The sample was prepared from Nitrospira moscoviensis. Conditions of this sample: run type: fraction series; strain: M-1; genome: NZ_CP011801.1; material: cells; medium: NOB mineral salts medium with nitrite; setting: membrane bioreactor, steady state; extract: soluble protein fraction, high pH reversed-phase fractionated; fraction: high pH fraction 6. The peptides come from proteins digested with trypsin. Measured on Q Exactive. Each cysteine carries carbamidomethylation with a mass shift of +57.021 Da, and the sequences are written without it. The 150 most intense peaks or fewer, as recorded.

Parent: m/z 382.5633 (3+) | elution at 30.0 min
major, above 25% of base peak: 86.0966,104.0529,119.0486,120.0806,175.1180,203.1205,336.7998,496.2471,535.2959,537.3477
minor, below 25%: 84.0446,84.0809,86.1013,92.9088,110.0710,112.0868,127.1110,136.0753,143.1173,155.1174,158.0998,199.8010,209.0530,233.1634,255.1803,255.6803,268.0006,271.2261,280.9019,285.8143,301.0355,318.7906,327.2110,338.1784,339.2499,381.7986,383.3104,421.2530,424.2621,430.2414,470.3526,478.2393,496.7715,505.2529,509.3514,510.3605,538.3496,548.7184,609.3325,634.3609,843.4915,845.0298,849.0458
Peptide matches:
- AVRPILGTYR (confidence 99%)
Formula: C52H88N16O13
Intensity explained: 39%
Backbone bonds with an ion: 6 of 9
Neutral mass: 1144.668 Da
Stretches of unproven order: A1-R3, G7-T8
Peaks accounted for: 86.0966 [Imm-L/I]; 112.0868 [Imm-R-17]; 136.0753 [Imm-Y]; 143.1173 [a2]; 175.1180 [y1]; 327.2110 [b3]; 338.1784 [y2]; 424.2621 [b4]; 478.2393 [y4-18]; 496.2471 [y4]; 509.3514 [a5]; 537.3477 [b5]; 538.3496 [b5 isotope]; 609.3325 [y5]